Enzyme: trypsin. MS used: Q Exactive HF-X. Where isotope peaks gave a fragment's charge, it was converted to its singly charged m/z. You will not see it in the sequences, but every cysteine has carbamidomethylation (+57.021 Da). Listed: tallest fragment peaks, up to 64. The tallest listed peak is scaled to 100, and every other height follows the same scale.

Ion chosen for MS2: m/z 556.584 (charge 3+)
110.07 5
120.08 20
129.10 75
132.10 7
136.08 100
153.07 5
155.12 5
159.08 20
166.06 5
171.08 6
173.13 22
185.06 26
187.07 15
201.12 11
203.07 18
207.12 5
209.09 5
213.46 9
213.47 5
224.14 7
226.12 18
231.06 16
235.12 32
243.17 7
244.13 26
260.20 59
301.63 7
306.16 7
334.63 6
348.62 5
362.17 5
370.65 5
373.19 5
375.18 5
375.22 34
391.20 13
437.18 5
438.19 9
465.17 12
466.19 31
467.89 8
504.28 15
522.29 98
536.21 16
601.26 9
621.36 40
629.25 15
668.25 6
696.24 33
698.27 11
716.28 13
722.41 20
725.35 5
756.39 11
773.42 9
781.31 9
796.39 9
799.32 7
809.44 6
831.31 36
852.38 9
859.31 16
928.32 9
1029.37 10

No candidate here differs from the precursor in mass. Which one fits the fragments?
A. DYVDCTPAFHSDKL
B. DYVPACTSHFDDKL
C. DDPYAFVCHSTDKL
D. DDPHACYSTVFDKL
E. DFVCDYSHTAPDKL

Option D: DDPHACYSTVFDKL. Matching b and y ions: 3 for A, 3 for B, 4 for C, 13 for D and 4 for E.

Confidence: firm, 99%
Peaks accounted for:
immonium H 110.07
immonium F 120.08
y1 132.10
immonium Y 136.08
int(TV-CO) 173.13
int(TV) 201.12
a2 203.07
int(PH-CO) 207.12
b2 231.06
int(PH) 235.12
y2-NH3 243.17
int(DK) 244.13
y2 260.20
int(PHA) 306.16
b6 2+ 348.62
int(VFD) 362.17
y3 375.22
int(FDK) 391.20
a4 437.18
b4 465.17
int(PHAC) 466.19
y4-H2O 504.28
y4 522.29
b5 536.21
y5 621.36
int(PHACY) 629.25
a6 668.25
b6 696.24
int(PHACYS) 716.28
y6 722.41
y7 809.44
a7 831.31
b7 859.31
b8-H2O 928.32
b9-H2O 1029.37